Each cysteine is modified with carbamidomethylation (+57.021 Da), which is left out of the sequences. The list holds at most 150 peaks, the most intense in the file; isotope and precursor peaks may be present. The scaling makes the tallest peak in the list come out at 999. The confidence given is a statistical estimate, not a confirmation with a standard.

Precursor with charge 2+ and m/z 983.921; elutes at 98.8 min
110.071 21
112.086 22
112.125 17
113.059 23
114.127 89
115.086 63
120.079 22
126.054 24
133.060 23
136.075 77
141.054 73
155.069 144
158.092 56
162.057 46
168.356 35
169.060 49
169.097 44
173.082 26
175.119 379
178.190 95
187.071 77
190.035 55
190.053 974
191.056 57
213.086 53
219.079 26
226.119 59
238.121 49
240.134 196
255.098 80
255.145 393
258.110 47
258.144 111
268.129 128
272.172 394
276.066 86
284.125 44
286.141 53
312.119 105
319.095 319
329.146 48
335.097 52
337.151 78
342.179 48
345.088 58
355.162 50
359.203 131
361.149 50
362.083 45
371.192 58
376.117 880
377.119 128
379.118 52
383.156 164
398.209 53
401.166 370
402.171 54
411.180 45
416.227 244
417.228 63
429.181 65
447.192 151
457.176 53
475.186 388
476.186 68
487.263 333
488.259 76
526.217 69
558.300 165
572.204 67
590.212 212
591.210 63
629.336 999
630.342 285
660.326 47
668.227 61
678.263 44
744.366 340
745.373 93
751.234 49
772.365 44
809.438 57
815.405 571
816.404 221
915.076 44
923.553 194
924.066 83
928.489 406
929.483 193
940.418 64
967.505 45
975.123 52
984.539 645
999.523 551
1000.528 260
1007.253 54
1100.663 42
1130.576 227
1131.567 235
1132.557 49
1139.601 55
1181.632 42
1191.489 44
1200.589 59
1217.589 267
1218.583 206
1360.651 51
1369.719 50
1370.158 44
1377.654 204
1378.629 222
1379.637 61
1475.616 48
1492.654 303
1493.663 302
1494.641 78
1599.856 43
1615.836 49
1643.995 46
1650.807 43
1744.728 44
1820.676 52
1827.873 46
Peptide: (ac)-M(ox)EGVDCSMALADAAAGSPR - 99%
PTMs: acetylation on the N-terminus and oxidation on M1
Bond coverage: 17 of 18
Protein: Tubulin-specific chaperone C (Tbcc, Q8VCN9)
Residues: 1-19
Species: Mus musculus
Ions assigned:
imm. R-NH3 112.086
y1-NH3 158.092
a1 162.057
int(EG-H2O) 169.060
y1 175.119
int(EG) 187.071
b1 190.053
b1 iso1 191.056
int(SM) 219.079
b2-CH4SO 255.098
y2-NH3 255.145
int(ADA) 258.110
int(EGV-H2O) 268.129
y2 272.172
int(DC) 276.066
int(EGV) 286.141
b3-CH4SO 312.119
b2 319.095
int(ADAA) 329.146
y3-NH3 342.179
y3 359.203
int(ALAD) 371.192
b3 376.117
b3 iso1 377.119
int(EGVD) 401.166
int(EGVD) iso1 402.171
y4 416.227
y4 iso1 417.228
a4 447.192
b4-H2O 457.176
b4 475.186
b4 iso1 476.186
y5 487.263
b5-CH4SO 526.217
y6 558.300
b5-H2O 572.204
b5 590.212
y7 629.336
y7 iso1 630.342
y8 744.366
y8 iso1 745.373
y9 815.405
y9 iso1 816.404
y10 928.489
y11 999.523
y11 iso1 1000.528
y13 1217.589
y13 iso1 1218.583
y15-NH3 1475.616
y15 1492.654
y15 iso1 1493.663

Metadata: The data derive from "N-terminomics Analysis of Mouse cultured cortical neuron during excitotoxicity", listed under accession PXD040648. Origin (species): Mus musculus. The sample: strain: C57BL/6; material: primary cortical neurons (embryonic, 7 days in vitro); medium: neurobasal medium with B27; extract: N-terminal peptide enrichment (TAILS); fraction: fraction 1. Digestion: trypsin. Setup: LTQ Orbitrap, HCD.